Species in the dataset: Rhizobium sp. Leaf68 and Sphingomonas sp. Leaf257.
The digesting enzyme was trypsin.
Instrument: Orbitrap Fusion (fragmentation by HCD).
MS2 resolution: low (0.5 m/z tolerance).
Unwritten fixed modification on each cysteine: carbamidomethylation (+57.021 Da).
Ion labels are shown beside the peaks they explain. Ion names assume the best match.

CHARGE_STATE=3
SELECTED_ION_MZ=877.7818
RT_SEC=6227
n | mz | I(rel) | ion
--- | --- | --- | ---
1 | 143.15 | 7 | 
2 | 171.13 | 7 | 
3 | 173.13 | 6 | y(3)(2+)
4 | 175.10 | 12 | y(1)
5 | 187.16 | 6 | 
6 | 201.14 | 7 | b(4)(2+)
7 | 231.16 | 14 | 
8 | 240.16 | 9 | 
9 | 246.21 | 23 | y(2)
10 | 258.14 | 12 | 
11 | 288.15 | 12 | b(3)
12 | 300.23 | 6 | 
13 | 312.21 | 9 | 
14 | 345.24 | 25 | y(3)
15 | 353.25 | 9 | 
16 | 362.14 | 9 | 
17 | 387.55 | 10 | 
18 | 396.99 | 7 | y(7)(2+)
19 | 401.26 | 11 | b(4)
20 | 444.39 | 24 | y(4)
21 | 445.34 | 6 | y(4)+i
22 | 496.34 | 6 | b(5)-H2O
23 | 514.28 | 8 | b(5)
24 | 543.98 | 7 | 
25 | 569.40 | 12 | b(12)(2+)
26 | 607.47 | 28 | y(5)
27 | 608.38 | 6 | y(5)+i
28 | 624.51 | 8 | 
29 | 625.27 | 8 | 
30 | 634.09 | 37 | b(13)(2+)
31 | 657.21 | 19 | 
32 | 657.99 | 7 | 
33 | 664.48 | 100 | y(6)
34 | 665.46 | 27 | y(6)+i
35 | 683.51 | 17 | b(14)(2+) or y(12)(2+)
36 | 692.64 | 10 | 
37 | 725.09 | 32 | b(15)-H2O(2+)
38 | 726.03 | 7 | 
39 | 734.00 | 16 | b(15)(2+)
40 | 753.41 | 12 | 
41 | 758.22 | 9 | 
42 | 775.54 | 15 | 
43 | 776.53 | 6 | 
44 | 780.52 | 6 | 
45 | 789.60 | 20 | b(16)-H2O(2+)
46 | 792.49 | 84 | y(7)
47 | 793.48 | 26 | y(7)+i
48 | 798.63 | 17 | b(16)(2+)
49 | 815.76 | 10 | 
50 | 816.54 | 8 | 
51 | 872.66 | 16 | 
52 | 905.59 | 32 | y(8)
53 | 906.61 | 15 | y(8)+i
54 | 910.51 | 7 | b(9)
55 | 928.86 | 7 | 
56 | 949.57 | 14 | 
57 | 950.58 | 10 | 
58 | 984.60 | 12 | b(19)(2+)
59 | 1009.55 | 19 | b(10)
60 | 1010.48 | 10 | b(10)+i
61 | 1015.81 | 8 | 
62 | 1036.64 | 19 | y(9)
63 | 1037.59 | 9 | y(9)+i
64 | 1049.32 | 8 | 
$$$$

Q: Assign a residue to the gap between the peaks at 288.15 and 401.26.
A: Measured gap 113.11 versus residue mass 113.08: a match to leucine or isoleucine (L/I).

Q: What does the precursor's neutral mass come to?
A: Evaluating 3 × (m/z − 1.00728) gives 2630.324 Da.

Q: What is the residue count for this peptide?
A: 25 residues in total.

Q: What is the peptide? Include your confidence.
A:
#1 TGELLGAHMVGAEVTEMIQGYVVAR (99%)

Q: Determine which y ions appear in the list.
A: y1, y2, y3, y4, y5, y6, y7, y8 and y9.

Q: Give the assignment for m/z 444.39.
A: For m/z 444.39, the assignment is y(4): the last 4 residues (VVAR), charge 1+.

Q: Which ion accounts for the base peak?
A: Assignment for m/z 664.48: y(6), i.e. the last 6 residues (GYVVAR), charge 1+.

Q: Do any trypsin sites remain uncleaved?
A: Missed sites: 0.